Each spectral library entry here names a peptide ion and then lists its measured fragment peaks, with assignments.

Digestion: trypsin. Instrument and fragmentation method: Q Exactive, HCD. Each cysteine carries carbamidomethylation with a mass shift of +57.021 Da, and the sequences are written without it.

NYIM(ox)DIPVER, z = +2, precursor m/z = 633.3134
MZ: 120.081, height: 375; MZ: 127.087, height: 253; MZ: 129.102, height: 498; MZ: 130.086, height: 294; MZ: 136.076, height: 403, id: imm(Y); MZ: 141.103, height: 248;
MZ: 143.118, height: 163; MZ: 147.113, height: 288; MZ: 155.118, height: 190; MZ: 159.092, height: 100; MZ: 169.097, height: 225; MZ: 175.119, height: 166, id: y1;
MZ: 183.113, height: 101; MZ: 186.124, height: 1000; MZ: 197.092, height: 111; MZ: 201.123, height: 111; MZ: 214.119, height: 342; MZ: 217.082, height: 98;
MZ: 219.116, height: 318; MZ: 229.119, height: 109; MZ: 233.165, height: 123; MZ: 250.119, height: 443, id: a2; MZ: 278.113, height: 120, id: b2; MZ: 343.161, height: 176;
MZ: 376.152, height: 101, id: internal-IM(ox)D; MZ: 391.202, height: 100, id: b3; MZ: 460.204, height: 105; MZ: 477.233, height: 235; MZ: 500.285, height: 329, id: y4; MZ: 590.316, height: 102;
MZ: 613.365, height: 230, id: y5; MZ: 661.351, height: 247; MZ: 728.391, height: 132, id: y6; MZ: 774.434, height: 99; MZ: 811.431, height: 138, id: y7-64; MZ: 875.431, height: 167, id: y7;
MZ: 922.508, height: 206; MZ: 924.519, height: 132, id: y8-64; MZ: 1020.502, height: 173; MZ: 1051.559, height: 205
P(correct): 99%

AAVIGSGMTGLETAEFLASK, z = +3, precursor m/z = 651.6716
MZ: 120.081, height: 326, id: imm(F); MZ: 127.086, height: 127; MZ: 129.102, height: 286, id: y1-18; MZ: 130.086, height: 129, id: y1-17; MZ: 136.075, height: 326; MZ: 142.086, height: 102;
MZ: 143.081, height: 153, id: b2; MZ: 143.118, height: 193; MZ: 147.112, height: 245, id: y1; MZ: 159.076, height: 129; MZ: 171.112, height: 99; MZ: 185.165, height: 159;
MZ: 187.107, height: 1000; MZ: 197.128, height: 192; MZ: 201.123, height: 111, id: y4-17(2+); MZ: 215.103, height: 354; MZ: 234.145, height: 146, id: y2; MZ: 242.150, height: 444, id: b3;
MZ: 260.197, height: 127; MZ: 284.123, height: 280; MZ: 286.136, height: 115; MZ: 305.180, height: 153, id: y3; MZ: 330.141, height: 101; MZ: 341.218, height: 106, id: internal-AVIG;
MZ: 355.160, height: 236; MZ: 418.266, height: 109, id: y4; MZ: 470.262, height: 123; MZ: 565.336, height: 188, id: y5; MZ: 601.412, height: 104; MZ: 602.407, height: 135;
MZ: 714.495, height: 150; MZ: 715.497, height: 160; MZ: 765.416, height: 143, id: y7; MZ: 829.522, height: 249; MZ: 866.469, height: 170, id: y8; MZ: 928.590, height: 164;
MZ: 995.512, height: 111, id: y9; MZ: 1000.637, height: 112; MZ: 1087.662, height: 351; MZ: 1700.961, height: 126
P(correct): 99%

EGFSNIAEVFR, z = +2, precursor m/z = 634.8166
MZ: 120.081, height: 1000, id: imm(F); MZ: 129.102, height: 94; MZ: 136.075, height: 110; MZ: 143.118, height: 142; MZ: 147.112, height: 58; MZ: 169.061, height: 88, id: b2-18;
MZ: 169.097, height: 59; MZ: 175.119, height: 243, id: y1; MZ: 186.124, height: 83; MZ: 187.071, height: 147, id: b2; MZ: 187.108, height: 502; MZ: 199.071, height: 57;
MZ: 204.134, height: 62; MZ: 207.113, height: 90; MZ: 215.102, height: 406; MZ: 227.102, height: 84; MZ: 272.123, height: 575; MZ: 284.124, height: 82;
MZ: 288.134, height: 117; MZ: 305.160, height: 88, id: y2-17; MZ: 316.128, height: 68, id: b3-18; MZ: 322.186, height: 89, id: y2; MZ: 357.212, height: 85; MZ: 369.212, height: 85;
MZ: 388.255, height: 109; MZ: 397.206, height: 101; MZ: 403.161, height: 69, id: b4-18; MZ: 421.255, height: 198, id: y3; MZ: 442.265, height: 72; MZ: 496.277, height: 79;
MZ: 550.296, height: 202, id: y4; MZ: 567.317, height: 106; MZ: 621.335, height: 630, id: y5; MZ: 657.428, height: 70; MZ: 732.381, height: 68; MZ: 734.417, height: 170, id: y6;
MZ: 848.456, height: 149, id: y7; MZ: 883.526, height: 364; MZ: 932.492, height: 68; MZ: 935.492, height: 310, id: y8
P(correct): 99%